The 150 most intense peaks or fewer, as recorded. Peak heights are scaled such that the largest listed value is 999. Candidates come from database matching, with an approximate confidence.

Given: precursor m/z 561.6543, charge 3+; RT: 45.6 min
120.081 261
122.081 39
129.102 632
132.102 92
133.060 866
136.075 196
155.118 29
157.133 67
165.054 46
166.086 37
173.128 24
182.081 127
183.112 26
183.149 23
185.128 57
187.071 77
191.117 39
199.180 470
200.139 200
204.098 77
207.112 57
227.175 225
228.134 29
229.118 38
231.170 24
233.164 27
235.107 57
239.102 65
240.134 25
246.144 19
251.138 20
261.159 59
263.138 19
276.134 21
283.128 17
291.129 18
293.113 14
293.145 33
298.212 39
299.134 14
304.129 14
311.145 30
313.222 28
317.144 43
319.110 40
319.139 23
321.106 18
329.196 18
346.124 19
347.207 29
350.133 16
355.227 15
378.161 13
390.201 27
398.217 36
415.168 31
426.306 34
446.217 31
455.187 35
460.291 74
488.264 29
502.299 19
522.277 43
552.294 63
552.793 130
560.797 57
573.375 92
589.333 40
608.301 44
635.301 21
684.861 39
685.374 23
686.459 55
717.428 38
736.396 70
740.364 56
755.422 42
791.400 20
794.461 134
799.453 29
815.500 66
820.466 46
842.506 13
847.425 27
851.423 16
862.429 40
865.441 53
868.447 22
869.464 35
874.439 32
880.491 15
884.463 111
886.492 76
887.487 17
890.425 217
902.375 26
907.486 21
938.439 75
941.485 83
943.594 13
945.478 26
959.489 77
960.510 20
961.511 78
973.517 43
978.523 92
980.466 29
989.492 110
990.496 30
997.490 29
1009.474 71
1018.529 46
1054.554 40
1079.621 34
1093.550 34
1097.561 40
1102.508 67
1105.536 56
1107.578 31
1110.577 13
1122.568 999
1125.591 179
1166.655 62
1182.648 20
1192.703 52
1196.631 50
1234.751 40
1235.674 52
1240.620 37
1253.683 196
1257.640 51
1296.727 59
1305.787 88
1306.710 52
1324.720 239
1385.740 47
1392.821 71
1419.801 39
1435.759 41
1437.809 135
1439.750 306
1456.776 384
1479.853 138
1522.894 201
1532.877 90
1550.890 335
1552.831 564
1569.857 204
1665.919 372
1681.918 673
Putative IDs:
1) LLAKFLEKKYASSAN, confident
Modifications: none | Molecular formula: C78H127N19O22 | Calculated mass: 1681.9403 Da | Error: +0.5 ppm | Intensity explained: 40% | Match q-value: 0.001 | Source protein: Alpha-1-antiproteinase (SERPINA1, P34955) | Position in protein: 293-307 | Protein's organism: Bos taurus | Neutral mass: 1681.941 Da
Annotation: 133.060 y1; 1552.831 y14-NH3; 199.180 a2; 1456.776 y13; 1550.890 b14; 1439.750 y13-NH3; 120.081 Imm-F; 227.175 b2; 1569.857 y14; 1522.894 a14; 136.075 Imm-Y; 1479.853 b13; 573.375 b5; 1532.877 b14-H2O; 1305.787 b11; 204.098 y2; 187.071 y2-NH3; 460.291 int. LAKF; 1392.821 b12; 815.500 b7; 686.459 b6; 1257.640 y11; 1385.740 y12; 317.144 int. ASSA; 1234.751 b10; 298.212 b3; 684.861 y12-NH3²⁺; 1240.620 y11-NH3; 1093.550 y10-NH3; 426.306 b4; 347.207 int. AKF; 997.490 y9; 980.466 y9-NH3; 313.222 int. LAK; 390.201 int. FLE; 868.447 y8; 291.129 y3; 851.423 y8-NH3; 378.161 y4; 943.594 b8; 1110.577 y10

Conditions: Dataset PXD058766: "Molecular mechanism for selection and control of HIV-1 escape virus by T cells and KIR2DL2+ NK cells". The study's record names Homo sapiens and Human immunodeficiency virus 1. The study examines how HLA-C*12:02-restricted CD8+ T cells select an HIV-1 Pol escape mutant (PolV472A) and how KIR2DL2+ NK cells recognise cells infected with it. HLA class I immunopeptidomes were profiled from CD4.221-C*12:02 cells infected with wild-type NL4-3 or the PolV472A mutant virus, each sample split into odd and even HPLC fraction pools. Sample details: strain: CD4.221-C*12:02; material: B lymphoblastoid cells; treatment: HIV-1 NL4-3 infection; genotype: virus wild type; time: 3 days post infection; extract: HLA class I peptides (W6/32 immunoprecipitation); fraction: odd fraction pool. Which protease was used? None; the peptides were measured undigested. Data were collected on Q Exactive HF.